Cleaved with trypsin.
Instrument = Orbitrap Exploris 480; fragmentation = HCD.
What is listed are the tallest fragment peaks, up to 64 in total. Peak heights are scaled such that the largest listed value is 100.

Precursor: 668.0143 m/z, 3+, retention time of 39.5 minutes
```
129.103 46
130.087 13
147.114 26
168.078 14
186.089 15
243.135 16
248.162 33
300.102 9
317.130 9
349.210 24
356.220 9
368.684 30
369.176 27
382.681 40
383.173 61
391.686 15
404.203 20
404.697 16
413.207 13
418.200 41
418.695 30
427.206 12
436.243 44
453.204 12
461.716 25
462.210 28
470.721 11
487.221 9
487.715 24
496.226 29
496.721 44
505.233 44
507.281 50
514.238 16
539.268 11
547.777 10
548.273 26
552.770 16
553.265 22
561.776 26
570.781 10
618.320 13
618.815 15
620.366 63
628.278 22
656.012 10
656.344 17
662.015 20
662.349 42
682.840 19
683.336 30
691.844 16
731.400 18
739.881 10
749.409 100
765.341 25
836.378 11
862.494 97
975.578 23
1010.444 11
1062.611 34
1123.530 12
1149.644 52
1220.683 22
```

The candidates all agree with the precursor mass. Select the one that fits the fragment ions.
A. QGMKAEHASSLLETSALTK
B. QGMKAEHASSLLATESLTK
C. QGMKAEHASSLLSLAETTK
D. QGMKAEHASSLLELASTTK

D = QGMKAEHASSLLELASTTK.

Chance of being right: 0.99
Fragment matches: 749.409 y(7)+, 862.494 y(8)+, 620.366 y(6)+, 383.173 b(7)-NH3++, 1149.644 y(11)+, 507.281 y(5)+, 129.103 y(1)-H2O+, 505.233 b(10)-H2O++, 436.243 y(4)+, 662.349 p-NH3+++, 418.200 b(8)-H2O++, 382.681 b(7)-H2O++, 1062.611 y(10)+, 248.162 y(2)+, 418.695 b(8)-NH3++, 683.336 b(13)-NH3++, 462.210 b(9)-NH3++, 561.776 b(11)-H2O++, 147.114 y(1)+, 461.716 b(9)-H2O++, 765.341 b(7)-NH3+, 349.210 y(3)+, 975.578 y(9)+, 628.278 b(6)-NH3+, 1220.683 y(12)+, 662.015 p-H2O+++, 682.840 b(13)-H2O++, 731.400 y(7)-H2O+, 691.844 b(13)++, 243.135 int(LE), 514.238 b(10)++, 391.686 b(7)++, 618.815 b(12)-NH3++, 186.089 b(2)+, 168.078 b(2)-H2O+, 130.087 y(1)-NH3+, 618.320 b(12)-H2O++, 427.206 b(8)++, 1123.530 b(11)-NH3+, 1010.444 b(10)-NH3+, 470.721 b(9)++, 836.378 b(8)-NH3+, 570.781 b(11)++, 739.881 b(14)-NH3++, 300.102 b(3)-NH3+, 317.130 b(3)+, 356.220 int(LLE)